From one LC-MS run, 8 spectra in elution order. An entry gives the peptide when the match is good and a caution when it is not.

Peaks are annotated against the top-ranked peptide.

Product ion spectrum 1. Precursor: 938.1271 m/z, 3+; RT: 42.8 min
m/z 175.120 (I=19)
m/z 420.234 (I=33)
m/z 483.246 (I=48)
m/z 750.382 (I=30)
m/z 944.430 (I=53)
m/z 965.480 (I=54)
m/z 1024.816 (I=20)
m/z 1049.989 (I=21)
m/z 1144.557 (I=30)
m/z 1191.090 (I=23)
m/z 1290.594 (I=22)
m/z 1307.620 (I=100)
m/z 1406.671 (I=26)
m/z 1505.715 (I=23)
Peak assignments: 1307.62 b9 | 965.48 b6 | 944.43 y8 | 420.23 b1 | 750.38 b4 | 1144.56 y10 | 1406.67 y12 | 1505.72 y13 | 1290.59 b9-NH3 | 175.12 y1
Peptide call: (+304.21)-DTTQNTLNDVVYTVC(+57.02)VSHTQGR
Estimated probability: 90%
Alternatives: nothing close

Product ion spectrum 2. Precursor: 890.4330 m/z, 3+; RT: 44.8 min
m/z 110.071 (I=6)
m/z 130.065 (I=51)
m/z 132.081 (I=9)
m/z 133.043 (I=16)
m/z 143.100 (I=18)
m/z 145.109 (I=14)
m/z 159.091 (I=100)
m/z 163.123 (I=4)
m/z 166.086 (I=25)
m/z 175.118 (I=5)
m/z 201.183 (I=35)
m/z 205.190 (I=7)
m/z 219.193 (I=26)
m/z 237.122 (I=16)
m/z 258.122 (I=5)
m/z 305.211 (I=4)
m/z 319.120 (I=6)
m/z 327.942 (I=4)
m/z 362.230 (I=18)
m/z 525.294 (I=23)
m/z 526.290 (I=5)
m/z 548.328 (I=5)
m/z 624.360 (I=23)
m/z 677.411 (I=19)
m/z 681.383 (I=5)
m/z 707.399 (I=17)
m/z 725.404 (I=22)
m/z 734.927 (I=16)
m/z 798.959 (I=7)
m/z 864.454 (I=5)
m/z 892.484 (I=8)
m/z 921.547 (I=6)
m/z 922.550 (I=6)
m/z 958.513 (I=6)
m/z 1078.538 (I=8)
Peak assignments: 159.09 Imm-W | 166.09 y1 | 525.29 b2 | 624.36 b3 | 725.40 b4 | 677.41 b7^2 | 362.23 b1 | 707.40 b4-H2O | 237.12 y2 | 133.04 Imm-C(cam) | 734.93 b8^2 | 798.96 b9^2 | 258.12 internal WA | 548.33 internal K(+304.21)D | 305.21 cleaved tag
Peptide call: (+304.21)-GYVTPVK(+304.21)DQGEC(+57.02)GSC(+57.02)WAF
Estimated probability: 99%
Alternatives: nothing close

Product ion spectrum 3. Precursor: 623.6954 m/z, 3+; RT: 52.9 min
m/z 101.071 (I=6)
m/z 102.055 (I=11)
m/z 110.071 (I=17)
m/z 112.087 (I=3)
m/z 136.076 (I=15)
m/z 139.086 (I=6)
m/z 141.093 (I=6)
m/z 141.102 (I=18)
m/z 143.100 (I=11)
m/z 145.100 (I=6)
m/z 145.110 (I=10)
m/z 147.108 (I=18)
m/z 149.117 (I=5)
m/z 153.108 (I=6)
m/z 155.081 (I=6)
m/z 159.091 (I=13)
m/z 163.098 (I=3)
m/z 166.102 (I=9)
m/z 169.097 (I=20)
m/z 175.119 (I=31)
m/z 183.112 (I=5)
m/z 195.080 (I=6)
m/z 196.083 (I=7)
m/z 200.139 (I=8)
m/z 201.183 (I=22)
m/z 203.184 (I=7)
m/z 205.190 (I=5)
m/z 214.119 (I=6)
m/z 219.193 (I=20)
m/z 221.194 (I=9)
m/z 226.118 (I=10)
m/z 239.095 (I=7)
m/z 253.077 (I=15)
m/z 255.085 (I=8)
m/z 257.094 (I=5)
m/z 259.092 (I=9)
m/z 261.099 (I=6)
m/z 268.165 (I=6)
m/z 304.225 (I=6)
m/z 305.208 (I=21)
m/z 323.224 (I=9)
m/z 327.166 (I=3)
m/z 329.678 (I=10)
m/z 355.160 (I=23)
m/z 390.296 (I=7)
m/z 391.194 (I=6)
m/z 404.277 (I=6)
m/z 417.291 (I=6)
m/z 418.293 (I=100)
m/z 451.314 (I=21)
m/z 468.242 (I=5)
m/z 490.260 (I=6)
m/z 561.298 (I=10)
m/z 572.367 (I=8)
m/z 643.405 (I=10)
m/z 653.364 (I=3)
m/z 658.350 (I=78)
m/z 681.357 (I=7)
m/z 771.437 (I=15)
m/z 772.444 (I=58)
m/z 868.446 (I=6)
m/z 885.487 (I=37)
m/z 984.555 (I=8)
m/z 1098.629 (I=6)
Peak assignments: 418.29 b1 | 658.35 y6 | 772.44 b5 | 885.49 y8 | 175.12 y1 | 355.16 internal PGAE | 169.10 internal PA | 141.10 internal PA-CO | 771.44 y7 | 102.06 Imm-E | 643.41 b4 | 329.68 y6^2 | 561.30 y5 | 226.12 internal PGA | 572.37 b3 | 984.56 y9 | 390.30 a1 | 268.17 internal PAV | 868.45 y8-NH3 | 490.26 y4 | 214.12 internal VN | 1098.63 b8 | 155.08 internal PG | 391.19 y3 | 468.24 internal PGAEL | 112.09 Imm-R-NH3
Peptide call: (+304.21)-LPGAELVNLPAVSER
Estimated probability: 99%
Alternatives: nothing close

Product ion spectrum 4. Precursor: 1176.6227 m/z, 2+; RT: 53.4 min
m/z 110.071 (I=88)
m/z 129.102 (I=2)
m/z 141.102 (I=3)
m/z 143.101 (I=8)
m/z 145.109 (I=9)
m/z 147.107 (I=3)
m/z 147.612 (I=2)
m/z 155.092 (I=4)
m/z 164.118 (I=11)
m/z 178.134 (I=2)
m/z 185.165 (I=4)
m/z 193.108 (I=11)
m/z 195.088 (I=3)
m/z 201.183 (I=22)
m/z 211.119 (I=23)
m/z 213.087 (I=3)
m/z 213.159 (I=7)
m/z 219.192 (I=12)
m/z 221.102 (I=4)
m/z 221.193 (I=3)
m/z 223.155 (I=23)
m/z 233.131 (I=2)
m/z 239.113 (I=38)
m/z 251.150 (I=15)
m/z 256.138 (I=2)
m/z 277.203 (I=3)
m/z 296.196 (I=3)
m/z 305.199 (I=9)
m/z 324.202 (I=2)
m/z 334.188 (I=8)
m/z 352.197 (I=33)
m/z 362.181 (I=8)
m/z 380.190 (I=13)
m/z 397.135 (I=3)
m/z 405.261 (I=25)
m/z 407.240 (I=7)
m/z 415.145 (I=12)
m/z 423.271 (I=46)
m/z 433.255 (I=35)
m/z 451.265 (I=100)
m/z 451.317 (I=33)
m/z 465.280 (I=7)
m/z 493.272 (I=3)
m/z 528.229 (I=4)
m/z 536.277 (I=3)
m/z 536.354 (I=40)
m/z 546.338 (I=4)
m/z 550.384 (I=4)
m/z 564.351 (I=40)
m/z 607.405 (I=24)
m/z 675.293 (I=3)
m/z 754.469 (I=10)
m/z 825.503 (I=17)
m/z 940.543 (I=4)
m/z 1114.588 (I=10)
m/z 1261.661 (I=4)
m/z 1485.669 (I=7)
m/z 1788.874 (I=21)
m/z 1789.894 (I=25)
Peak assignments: 451.27 b4 | 110.07 Imm-H | 423.27 a4 | 536.35 a5 | 564.35 b5 | 239.11 internal TH | 433.26 b4-H2O | 352.20 internal LTH | 451.32 y1 | 607.41 y3 | 223.16 internal HI-CO | 211.12 internal TH-CO | 1788.87 y14 | 825.50 y5 | 251.15 internal HI | 415.15 internal PDSD | 754.47 y4 | 1114.59 y8 | 334.19 internal LTH-H2O | 465.28 internal LTHI | 213.16 b2 | 221.10 internal TH-H2O | 185.17 a2 | 550.38 y2 | 546.34 b5-H2O | 528.23 internal PDSDL | 940.54 y6 | 1261.66 y9 | 213.09 internal PD | 675.29 internal PDSDLF | 296.20 b3-H2O
Peptide call: VLTHIPDSDLFSSDAFGVK(+304.21)
Estimated probability: 99%
Alternatives: nothing close

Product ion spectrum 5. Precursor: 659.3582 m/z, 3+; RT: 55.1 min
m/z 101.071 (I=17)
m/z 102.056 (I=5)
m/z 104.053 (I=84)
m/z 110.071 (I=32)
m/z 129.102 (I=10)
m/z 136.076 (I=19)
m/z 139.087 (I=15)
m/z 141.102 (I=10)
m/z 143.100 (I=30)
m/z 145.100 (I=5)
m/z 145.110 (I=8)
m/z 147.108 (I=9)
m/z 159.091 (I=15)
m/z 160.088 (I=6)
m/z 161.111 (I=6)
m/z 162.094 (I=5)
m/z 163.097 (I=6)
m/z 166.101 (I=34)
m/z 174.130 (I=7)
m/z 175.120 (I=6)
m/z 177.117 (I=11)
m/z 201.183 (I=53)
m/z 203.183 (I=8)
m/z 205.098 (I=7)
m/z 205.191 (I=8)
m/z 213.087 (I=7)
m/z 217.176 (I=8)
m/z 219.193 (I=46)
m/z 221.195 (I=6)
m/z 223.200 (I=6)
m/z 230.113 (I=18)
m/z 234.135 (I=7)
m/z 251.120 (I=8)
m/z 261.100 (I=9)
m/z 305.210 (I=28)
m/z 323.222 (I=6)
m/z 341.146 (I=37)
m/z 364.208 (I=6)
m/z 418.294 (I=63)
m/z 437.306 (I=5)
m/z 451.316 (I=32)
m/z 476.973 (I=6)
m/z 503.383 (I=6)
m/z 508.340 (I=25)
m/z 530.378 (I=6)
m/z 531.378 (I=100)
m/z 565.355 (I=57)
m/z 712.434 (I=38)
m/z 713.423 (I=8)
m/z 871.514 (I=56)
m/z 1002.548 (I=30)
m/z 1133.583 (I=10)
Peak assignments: 531.38 b2 | 104.05 Imm-M | 418.29 b1 | 565.36 y3 | 871.51 b5 | 712.43 y4 | 341.15 internal PDQ | 451.32 y1 | 1002.55 b6 | 305.21 cleaved tag | 508.34 y2 | 101.07 Imm-Q | 1133.58 b7 | 213.09 internal PD | 205.10 internal FG | 503.38 a2
Peptide call: (+304.21)-IIPDQMMMFGGK(+304.21)
Estimated probability: 99%
Alternatives: nothing close

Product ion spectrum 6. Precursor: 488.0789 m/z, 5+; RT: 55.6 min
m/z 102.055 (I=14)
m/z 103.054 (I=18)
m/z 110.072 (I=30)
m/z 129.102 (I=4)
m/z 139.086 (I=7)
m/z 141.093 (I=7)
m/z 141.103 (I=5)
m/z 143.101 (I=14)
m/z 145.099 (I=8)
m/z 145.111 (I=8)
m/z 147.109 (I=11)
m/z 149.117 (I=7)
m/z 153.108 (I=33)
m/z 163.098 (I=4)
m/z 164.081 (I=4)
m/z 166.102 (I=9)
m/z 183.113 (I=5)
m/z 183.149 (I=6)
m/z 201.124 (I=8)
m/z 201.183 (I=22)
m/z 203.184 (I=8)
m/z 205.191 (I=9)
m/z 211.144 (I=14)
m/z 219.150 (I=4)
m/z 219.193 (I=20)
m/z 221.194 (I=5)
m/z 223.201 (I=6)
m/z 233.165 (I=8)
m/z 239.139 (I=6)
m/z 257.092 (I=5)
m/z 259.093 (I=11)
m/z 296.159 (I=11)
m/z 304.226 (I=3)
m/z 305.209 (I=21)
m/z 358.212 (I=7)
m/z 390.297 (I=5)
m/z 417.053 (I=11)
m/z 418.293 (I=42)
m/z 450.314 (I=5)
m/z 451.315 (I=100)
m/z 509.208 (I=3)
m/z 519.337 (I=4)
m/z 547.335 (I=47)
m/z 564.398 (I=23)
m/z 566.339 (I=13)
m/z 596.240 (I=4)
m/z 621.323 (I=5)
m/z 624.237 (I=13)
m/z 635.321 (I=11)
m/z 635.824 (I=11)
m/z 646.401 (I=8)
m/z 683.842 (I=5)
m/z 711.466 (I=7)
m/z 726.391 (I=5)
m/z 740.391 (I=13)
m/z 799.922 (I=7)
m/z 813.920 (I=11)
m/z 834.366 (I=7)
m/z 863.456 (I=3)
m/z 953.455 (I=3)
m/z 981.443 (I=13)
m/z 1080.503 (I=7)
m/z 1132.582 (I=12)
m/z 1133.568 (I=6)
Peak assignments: 451.32 y1 | 547.34 b2 | 418.29 b1 | 110.07 Imm-H | 564.40 y2 | 305.21 cleaved tag | 102.06 Imm-E | 211.14 internal PL | 740.39 b11^2 | 1132.58 b8 | 813.92 b12^2 | 635.82 b9^2 isotope | 635.32 b9^2 | 646.40 b3 | 711.47 y3 | 358.21 internal PLF | 183.15 internal PL-CO | 390.30 a1 | 683.84 b10^2 | 519.34 a2 | 863.46 b13^2
Peptide call: (+304.21)-LEVN(+0.98)GENAHPLFVFLK(+304.21)
Estimated probability: 70%
Alternatives: (+304.21)-LEVNGEN(+0.98)AHPLFVFLK(+304.21), 25%
The fragments leave the site open.

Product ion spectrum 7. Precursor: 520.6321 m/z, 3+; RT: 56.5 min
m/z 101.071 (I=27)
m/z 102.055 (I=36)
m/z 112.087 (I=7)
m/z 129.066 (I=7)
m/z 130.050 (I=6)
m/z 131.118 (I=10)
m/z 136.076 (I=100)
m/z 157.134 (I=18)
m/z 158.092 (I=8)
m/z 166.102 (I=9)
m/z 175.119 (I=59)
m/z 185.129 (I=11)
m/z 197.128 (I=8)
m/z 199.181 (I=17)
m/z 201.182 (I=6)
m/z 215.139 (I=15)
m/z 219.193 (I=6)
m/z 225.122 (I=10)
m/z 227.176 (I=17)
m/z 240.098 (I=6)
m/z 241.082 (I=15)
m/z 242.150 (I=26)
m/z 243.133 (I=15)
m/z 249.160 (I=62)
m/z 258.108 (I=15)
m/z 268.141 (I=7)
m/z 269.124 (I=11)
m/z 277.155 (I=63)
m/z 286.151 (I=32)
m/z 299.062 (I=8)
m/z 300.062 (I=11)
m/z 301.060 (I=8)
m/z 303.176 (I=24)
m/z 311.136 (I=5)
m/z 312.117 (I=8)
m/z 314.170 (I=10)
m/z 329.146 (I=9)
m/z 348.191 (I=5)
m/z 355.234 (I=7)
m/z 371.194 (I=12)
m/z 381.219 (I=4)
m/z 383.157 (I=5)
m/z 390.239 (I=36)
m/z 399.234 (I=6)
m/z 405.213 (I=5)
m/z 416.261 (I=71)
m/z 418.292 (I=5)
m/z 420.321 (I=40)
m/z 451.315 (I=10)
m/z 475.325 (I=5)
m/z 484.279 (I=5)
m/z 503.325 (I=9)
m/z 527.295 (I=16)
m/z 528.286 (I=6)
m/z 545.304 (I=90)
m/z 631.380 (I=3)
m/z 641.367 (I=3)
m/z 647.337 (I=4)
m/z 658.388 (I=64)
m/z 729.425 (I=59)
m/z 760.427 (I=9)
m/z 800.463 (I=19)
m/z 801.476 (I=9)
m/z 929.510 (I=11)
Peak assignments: 136.08 Imm-Y | 545.30 y4 | 416.26 y3 | 658.39 y5 | 277.16 b2 | 249.16 a2 | 175.12 y1 | 729.43 y6 | 390.24 b3 | 102.06 Imm-E | 286.15 y2-NH3 | 101.07 Imm-Q | 242.15 internal LQ | 303.18 y2 | 800.46 y7 | 157.13 internal AL-CO | 199.18 internal LL-CO | 227.18 internal LL | 527.30 y4-H2O | 215.14 internal LE-CO | 258.11 internal QE | 243.13 internal LE | 371.19 internal LQE | 185.13 internal AL | 929.51 y8 | 314.17 internal ALE | 225.12 internal LE-H2O | 760.43 b6 | 503.33 b4 | 329.15 internal QEA | 158.09 y1-NH3 | 355.23 internal LLQ | 112.09 Imm-R-NH3 | 399.23 y3-NH3 | 240.10 internal QE-H2O | 475.33 a4 | 484.28 internal LLQE | 311.14 internal QEA-H2O | 631.38 b5 | 641.37 y5-NH3
Peptide call: YLLLQEAALELQR
Estimated probability: 99%
Alternatives: nothing close

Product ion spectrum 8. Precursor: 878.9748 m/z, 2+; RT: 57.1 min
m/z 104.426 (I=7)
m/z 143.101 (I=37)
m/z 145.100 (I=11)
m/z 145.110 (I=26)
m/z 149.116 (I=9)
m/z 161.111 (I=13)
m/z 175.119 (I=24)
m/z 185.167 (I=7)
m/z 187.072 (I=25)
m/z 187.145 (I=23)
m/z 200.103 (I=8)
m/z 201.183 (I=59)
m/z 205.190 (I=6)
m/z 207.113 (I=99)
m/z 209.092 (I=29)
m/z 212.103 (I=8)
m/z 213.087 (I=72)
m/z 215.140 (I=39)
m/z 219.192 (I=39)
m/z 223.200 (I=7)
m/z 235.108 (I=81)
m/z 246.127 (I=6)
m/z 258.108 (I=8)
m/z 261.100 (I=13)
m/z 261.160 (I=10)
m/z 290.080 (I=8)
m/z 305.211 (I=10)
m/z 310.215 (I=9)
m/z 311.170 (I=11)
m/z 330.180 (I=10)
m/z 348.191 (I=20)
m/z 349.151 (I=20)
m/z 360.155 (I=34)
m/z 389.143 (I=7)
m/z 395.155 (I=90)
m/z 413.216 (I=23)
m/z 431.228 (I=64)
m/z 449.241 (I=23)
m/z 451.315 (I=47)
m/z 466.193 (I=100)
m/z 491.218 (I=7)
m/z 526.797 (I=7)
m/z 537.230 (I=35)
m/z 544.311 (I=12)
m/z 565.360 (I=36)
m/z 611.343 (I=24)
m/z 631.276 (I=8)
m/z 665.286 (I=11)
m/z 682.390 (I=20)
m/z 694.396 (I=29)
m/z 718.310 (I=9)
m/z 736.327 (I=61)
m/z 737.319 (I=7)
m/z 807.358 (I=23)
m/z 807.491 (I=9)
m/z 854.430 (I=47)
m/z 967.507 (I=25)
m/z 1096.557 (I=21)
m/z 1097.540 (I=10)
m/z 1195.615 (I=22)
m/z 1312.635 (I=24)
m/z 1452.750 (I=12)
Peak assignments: 207.11 a2 | 235.11 b2 | 431.23 b4-H2O | 451.32 y1 | 565.36 y2 | 694.40 y3 | 967.51 y5 | 449.24 b4 | 1195.62 y7 | 1096.56 y6 | 348.19 b3 | 544.31 b5-H2O | 330.18 b3-H2O | 305.21 cleaved tag | 807.49 y4
Peptide call: SFLTLVEC(+57.02)LENK(+304.21)
Estimated probability: 99%
Alternatives: nothing close

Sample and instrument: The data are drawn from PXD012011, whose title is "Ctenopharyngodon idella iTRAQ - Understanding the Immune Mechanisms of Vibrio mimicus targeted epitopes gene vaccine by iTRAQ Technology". Species sampled: Ctenopharyngodon idella. Proteins were digested with trypsin. What were the spectra measured on? Q Exactive.